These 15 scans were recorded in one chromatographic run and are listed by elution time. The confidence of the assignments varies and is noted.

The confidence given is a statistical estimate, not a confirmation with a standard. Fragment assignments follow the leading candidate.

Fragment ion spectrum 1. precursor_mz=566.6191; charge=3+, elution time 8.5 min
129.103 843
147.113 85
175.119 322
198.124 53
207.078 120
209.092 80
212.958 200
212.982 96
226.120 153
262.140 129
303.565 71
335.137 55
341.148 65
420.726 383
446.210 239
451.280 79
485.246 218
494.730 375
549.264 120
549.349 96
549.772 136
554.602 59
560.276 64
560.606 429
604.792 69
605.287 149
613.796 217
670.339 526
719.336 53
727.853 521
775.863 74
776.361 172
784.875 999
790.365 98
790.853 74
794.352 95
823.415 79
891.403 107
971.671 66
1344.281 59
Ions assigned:
- 175.119: y1+
- 420.726: y7++
- 485.246: y8++
- 549.772: y9++
- 613.796: y10++
- 670.339: y11++
- 727.853: y12++
- 784.875: y13++
- 823.415: y7-NH3+
- 604.792: y10-H2O++
- 605.287: y10-NH3++
- 719.336: y12-NH3++
- 775.863: y13-H2O++
- 776.361: y13-NH3++
- 226.120: b2-NH3+
- 341.148: b3-NH3+
- 560.276: precursor-H2O+++
- 560.606: precursor-NH3+++
Top hit: KNDLQEEPTSSHRR as its M+1 isotope - 99%
Order not shown by the fragments: P8-R13

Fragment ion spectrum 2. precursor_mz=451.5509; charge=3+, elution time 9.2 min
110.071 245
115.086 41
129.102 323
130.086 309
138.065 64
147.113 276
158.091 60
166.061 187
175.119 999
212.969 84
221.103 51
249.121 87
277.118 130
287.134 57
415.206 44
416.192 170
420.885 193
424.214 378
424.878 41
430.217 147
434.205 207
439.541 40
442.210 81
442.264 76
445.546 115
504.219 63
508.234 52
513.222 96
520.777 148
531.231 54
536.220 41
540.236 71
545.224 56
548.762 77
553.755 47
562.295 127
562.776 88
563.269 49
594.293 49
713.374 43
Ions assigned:
- 147.113: y1+
- 713.374: y7+
- 520.777: y10++
- 594.293: y11++
- 166.061: b1+
- 129.102: y1-H2O+
- 130.086: y1-NH3+
- 562.295: y11-CH4SO++
- 545.224: b10-H2O++
- 138.065: a1+
- 430.217: precursor-CH4SO+++
- 445.546: precursor-H2O+++
- 110.071: immonium H
Top hit: [Formyl]-HM[Oxidation]GNRPPEGSVK - 40%

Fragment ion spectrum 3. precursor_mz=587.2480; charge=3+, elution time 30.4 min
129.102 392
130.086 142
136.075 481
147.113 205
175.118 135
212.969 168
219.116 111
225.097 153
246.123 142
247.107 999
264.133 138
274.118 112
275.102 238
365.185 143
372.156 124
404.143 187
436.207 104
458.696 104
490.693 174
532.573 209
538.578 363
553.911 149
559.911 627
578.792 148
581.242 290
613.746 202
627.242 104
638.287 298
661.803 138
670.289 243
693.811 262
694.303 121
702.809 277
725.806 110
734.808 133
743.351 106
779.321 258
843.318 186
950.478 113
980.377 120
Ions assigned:
- 147.113: y1+
- 627.242: y5+
- 843.318: y7+
- 980.377: y8+
- 490.693: y8++
- 613.746: y10++
- 670.289: y11++
- 734.808: y12++
- 129.102: y1-H2O+
- 130.086: y1-NH3+
- 638.287: y11-CH4SO++
- 702.809: y12-CH4SO++
- 725.806: y12-H2O++
- 274.118: b2-H2O+
- 275.102: b2-NH3+
- 404.143: b3-NH3+
- 264.133: a2+
- 581.242: precursor-H2O+++
- 136.075: immonium Y
Top hit: QYELM[Oxidation]VHTDM[Dioxidation]DMAK - 50%; QYELM[Oxidation]VHTDMDM[Dioxidation]AK - 40%

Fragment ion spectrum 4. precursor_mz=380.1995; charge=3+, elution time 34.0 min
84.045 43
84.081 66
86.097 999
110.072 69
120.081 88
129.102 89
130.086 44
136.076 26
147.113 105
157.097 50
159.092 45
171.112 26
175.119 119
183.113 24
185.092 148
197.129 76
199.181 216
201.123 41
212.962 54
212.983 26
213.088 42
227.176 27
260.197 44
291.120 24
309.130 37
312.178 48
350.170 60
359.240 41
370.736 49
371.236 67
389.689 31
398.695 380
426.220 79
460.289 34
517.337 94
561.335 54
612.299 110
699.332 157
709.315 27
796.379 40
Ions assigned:
- 175.119: y1+
- 312.178: y2+
- 426.220: y3+
- 612.299: y4+
- 699.332: y5+
- 350.170: y5++
- 796.379: y6+
- 398.695: y6++
- 227.176: b2+
- 389.689: y6-H2O++
- 199.181: a2+
- 157.097: int(PS-CO)
- 185.092: int(PS)
- 213.088: int(DP)
- 86.097: immonium L/I
- 110.072: immonium H
- 159.092: immonium W
Top hit: LLDPSWNHR as its M+1 isotope - 99%
Order not shown by the fragments: none

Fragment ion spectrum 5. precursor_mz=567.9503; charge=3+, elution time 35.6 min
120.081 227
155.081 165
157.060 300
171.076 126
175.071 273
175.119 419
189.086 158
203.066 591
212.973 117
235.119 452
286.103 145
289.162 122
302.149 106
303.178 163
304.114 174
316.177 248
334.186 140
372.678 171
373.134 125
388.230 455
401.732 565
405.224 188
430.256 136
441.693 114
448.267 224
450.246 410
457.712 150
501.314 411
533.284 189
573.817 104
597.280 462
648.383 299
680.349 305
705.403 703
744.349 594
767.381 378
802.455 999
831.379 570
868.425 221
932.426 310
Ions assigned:
- 175.119: y1+
- 289.162: y2+
- 388.230: y3+
- 501.314: y4+
- 648.383: y5+
- 705.403: y6+
- 802.455: y7+
- 401.732: y7++
- 573.817: y10++
- 235.119: b2+
- 334.186: b3+
- 405.224: b4+
- 316.177: b3-H2O+
- 441.693: b8-H2O++
- 155.081: int(PG)
- 302.149: int(PGF)
- 120.081: immonium F
Top hit: HPVAC[Trioxidation]KDTPGFIVNR - 90%
Order not shown by the fragments: H1-P2, K6-T8

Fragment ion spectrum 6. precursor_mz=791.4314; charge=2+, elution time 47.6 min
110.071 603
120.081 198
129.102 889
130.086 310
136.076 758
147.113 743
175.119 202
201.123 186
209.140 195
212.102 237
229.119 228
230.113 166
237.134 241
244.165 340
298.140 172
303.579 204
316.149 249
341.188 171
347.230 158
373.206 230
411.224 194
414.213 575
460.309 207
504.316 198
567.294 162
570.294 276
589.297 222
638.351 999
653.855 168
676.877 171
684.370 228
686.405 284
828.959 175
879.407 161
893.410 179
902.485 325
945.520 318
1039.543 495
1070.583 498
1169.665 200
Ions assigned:
- 147.113: y1+
- 347.230: y3+
- 460.309: y4+
- 686.405: y6+
- 902.485: y8+
- 1039.543: y9+
- 676.877: y12++
- 229.119: b2+
- 316.149: b3+
- 129.102: y1-H2O+
- 130.086: y1-NH3+
- 298.140: b3-H2O+
- 411.224: b4-H2O+
- 201.123: a2+
- 110.071: immonium H
Top hit: VESIIHSEPELSLK as its M+1 isotope - 99%
Order not shown by the fragments: V1-E2, S7-E8, P9-E10, S12-L13

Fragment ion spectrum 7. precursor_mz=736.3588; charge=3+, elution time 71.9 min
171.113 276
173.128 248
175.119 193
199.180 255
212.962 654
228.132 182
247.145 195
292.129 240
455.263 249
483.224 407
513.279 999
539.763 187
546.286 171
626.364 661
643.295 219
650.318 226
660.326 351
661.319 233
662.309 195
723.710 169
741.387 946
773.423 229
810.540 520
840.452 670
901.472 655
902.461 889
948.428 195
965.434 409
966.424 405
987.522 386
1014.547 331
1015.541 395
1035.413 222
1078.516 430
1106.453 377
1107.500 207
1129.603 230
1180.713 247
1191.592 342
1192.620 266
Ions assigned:
- 175.119: y1+
- 513.279: y5+
- 626.364: y6+
- 741.387: y7+
- 840.452: y8+
- 987.522: y9+
- 662.309: b6+
- 1035.413: b9+
- 1106.453: b10+
Top hit: SPYSQVEEDALFVDLPSGPR as its M+1 isotope - 90%
Order not shown by the fragments: S1-V6, E7-D9, P16-P19

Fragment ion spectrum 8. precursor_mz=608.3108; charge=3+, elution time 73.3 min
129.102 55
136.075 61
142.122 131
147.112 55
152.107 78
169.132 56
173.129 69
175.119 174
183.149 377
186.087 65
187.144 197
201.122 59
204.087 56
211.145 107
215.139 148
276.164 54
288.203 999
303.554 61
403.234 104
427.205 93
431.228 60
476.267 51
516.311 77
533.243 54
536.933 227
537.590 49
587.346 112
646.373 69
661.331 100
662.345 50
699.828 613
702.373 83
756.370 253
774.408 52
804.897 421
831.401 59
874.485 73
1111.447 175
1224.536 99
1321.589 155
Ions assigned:
- 175.119: y1+
- 288.203: y2+
- 403.234: y3+
- 516.311: y4+
- 587.346: y5+
- 702.373: y6+
- 427.205: y7++
- 533.243: y9++
- 699.828: y12++
- 756.370: y13++
- 804.897: y14++
- 536.933: y14+++
- 215.139: b2+
- 187.144: a2+
- 183.149: int(PI-CO)
- 211.145: int(PI)
- 431.228: int(PIGY)
- 136.075: immonium Y
Top hit: LTPIGYIPDEDALDLR with a sodium ion in place of a proton (+21.982 Da); the site is not settled - 90%

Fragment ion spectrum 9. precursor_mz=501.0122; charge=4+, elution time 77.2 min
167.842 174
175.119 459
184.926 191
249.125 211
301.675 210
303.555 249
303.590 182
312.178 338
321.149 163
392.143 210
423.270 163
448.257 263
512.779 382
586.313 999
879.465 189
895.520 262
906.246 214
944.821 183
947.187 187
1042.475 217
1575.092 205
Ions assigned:
- 175.119: y1+
- 312.178: y2+
- 448.257: y7++
- 512.779: y8++
- 586.313: y9++
- 392.143: int(FED)
Top hit: ADMVIEAVFEDLNLKHR as its M+1 isotope - 90%
Order not shown by the fragments: A1-V8, D11-K15

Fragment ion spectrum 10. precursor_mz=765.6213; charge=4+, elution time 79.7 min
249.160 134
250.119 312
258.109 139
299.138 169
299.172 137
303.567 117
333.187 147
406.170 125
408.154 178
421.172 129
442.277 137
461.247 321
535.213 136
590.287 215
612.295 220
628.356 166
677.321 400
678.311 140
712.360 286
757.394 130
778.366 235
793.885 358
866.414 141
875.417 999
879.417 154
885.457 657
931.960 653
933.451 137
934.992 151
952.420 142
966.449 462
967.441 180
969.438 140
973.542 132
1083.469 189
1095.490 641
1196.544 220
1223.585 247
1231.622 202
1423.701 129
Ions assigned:
- 333.187: y3+
- 461.247: y4+
- 590.287: y5+
- 677.321: y6+
- 778.366: y7+
- 879.417: y8+
- 966.449: y9+
- 1095.490: y10+
- 1223.585: y11+
- 612.295: y11++
- 1423.701: y13+
- 712.360: y13++
- 793.885: y14++
- 875.417: y15++
- 931.960: y16++
- 406.170: b3+
- 535.213: b4+
- 969.438: b8+
- 1083.469: b9+
- 1196.544: b10+
- 866.414: y15-H2O++
- 250.119: a2+
- 258.109: int(QE)
- 299.172: int(LAN)
- 421.172: int(YQE)
Top hit: NYQEYSLANIIYYSLKESTTSEQSAR as its M+1 isotope - 99%
Order not shown by the fragments: N1-Q3, Y5-A8, S14-L15, S24-R26

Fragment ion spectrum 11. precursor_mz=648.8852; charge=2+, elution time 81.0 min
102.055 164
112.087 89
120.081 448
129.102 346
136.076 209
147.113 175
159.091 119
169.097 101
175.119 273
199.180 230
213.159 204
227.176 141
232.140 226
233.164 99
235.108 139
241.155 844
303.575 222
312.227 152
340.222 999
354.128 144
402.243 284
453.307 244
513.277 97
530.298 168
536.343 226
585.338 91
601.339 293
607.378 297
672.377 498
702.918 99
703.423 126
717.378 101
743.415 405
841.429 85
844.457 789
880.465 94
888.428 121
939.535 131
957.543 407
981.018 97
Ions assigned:
- 175.119: y1+
- 232.140: y2+
- 402.243: y4+
- 530.298: y5+
- 601.339: y6+
- 672.377: y7+
- 743.415: y8+
- 844.457: y9+
- 957.543: y10+
- 241.155: b2+
- 340.222: b3+
- 453.307: b4+
- 513.277: y5-NH3+
- 939.535: y10-H2O+
- 536.343: b5-H2O+
- 607.378: b6-H2O+
- 213.159: a2+
- 312.227: a3+
- 112.087: immonium R-NH3
Top hit: [Formyl]-VIVLTAAAQGIGR - 90%
Order not shown by the fragments: V1-I2, G10-I11

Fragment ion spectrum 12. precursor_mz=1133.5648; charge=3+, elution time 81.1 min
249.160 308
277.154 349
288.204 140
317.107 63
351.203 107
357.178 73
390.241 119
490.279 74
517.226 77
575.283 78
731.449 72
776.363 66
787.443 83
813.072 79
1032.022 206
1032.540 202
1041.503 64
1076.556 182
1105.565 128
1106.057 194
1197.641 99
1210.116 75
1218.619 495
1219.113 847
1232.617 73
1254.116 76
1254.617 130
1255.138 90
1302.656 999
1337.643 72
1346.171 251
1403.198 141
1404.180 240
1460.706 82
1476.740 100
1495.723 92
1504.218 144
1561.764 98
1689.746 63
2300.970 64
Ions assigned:
- 288.204: y2+
- 787.443: y6+
- 1032.022: y17++
- 1105.565: y18++
- 1218.619: y20++
- 1254.116: y21++
- 1302.656: y22++
- 1346.171: y23++
- 1403.198: y24++
- 1460.706: y25++
- 1504.218: y26++
- 277.154: b2+
- 390.241: b3+
- 1210.116: y20-NH3++
- 1337.643: y23-NH3++
- 1495.723: y26-NH3++
- 1041.503: b10-NH3+
- 249.160: a2+
- 317.107: int(SDN)
- 1219.113: y20++ isotope
- 1254.617: y21++ isotope
Top hit: YILSDNSPAPEFPLSYLTSENRDIWAELR as its M+2 isotope - 90%
Order not shown by the fragments: Y1-I2, P10-E11, P13-D23, I24-E27, L28-R29

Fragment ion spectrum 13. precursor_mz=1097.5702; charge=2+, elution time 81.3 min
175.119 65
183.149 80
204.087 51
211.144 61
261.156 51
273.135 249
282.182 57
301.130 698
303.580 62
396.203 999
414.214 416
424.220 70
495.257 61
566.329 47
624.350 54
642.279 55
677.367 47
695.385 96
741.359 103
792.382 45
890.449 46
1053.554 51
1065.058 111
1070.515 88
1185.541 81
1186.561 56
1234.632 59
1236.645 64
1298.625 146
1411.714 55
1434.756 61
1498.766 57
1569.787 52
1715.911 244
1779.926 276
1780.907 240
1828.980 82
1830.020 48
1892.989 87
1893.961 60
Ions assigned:
- 261.156: y2+
- 424.220: y3+
- 495.257: y4+
- 642.279: y5+
- 741.359: y6+
- 1070.515: y9+
- 1185.541: y10+
- 1298.625: y11+
- 1411.714: y12+
- 1498.766: y13+
- 1569.787: y14+
- 1779.926: y16+
- 890.449: y16++
- 1892.989: y17+
- 301.130: b2+
- 414.214: b3+
- 624.350: b5+
- 695.385: b6+
- 1234.632: y11-CH4SO+
- 1715.911: y16-CH4SO+
- 396.203: b3-H2O+
- 677.367: b6-H2O+
- 1434.756: b13-H2O+
- 273.135: a2+
- 183.149: int(LP-CO)
- 211.144: int(LP)
- 282.182: int(PLA)
Top hit: HYLPLASILDTLDVM[Oxidation]AYNK as its M+1 isotope - 99%
Order not shown by the fragments: H1-Y2, P4-L5, T11-D13, N18-K19

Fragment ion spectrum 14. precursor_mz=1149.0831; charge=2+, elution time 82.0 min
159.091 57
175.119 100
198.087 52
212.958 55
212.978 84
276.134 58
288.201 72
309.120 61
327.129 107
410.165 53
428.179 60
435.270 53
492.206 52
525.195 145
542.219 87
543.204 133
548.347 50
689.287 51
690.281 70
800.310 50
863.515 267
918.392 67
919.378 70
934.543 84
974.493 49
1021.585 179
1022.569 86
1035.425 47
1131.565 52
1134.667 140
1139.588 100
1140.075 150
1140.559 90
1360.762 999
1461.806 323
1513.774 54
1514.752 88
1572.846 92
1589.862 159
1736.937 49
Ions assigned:
- 175.119: y1+
- 288.201: y2+
- 435.270: y3+
- 548.347: y4+
- 863.515: y7+
- 934.543: y8+
- 1021.585: y9+
- 1134.667: y10+
- 1360.762: y12+
- 1461.806: y13+
- 1589.862: y14+
- 1736.937: y15+
- 1572.846: y14-NH3+
- 198.087: b2-H2O+
- 327.129: b3-NH3+
- 428.179: b4-NH3+
- 542.219: b5-H2O+
- 543.204: b5-NH3+
- 689.287: b6-H2O+
- 690.281: b6-NH3+
- 918.392: b8-H2O+
- 919.378: b8-NH3+
- 1139.588: precursor-H2O++
- 1140.075: precursor-NH3++
- 276.134: int(FQ)
- 492.206: int(QTDF)
Top hit: QSQTDFQTPELSAPFALFLR as its M+1 isotope - 99%
Order not shown by the fragments: Q1-D5, P9-E10, P14-A16

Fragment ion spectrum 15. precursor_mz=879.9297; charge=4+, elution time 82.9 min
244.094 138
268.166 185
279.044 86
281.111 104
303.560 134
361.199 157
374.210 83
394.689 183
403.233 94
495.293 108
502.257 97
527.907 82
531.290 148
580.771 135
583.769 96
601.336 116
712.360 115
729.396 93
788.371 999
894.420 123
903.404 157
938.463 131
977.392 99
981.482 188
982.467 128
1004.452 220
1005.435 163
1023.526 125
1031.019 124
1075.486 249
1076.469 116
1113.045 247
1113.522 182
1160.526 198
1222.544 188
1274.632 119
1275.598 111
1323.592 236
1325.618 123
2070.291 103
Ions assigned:
- 361.199: y2+
- 788.371: y6+
- 394.689: y6++
- 903.404: y7+
- 1004.452: y8+
- 1075.486: y9+
- 1222.544: y10+
- 1323.592: y11+
- 495.293: b5+
- 729.396: b7+
- 712.360: b7-NH3+
- 244.094: int(NE)
- 268.166: int(PGI)
- 374.210: int(PLY)
- 601.336: int(PGIAYV)
Top hit: LNPGIAYVQGMNEIVGPLYYTFATDPNSEWR as its M+1 isotope - 85%
Order not shown by the fragments: L1-I5, A6-Y7, V8-Y20, P26-E29, W30-R31

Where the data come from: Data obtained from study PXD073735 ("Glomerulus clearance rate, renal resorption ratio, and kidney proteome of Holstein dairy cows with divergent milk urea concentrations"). The sample originates from Bos taurus. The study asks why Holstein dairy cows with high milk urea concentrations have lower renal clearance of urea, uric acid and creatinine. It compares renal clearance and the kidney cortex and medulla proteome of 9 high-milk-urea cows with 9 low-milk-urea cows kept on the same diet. Experimental condition: strain: German Holstein; material: kidney cortex and medulla; medium: total mixed ration, 15% crude protein. Proteolytic enzyme: trypsin. Instrument | Q Exactive HF.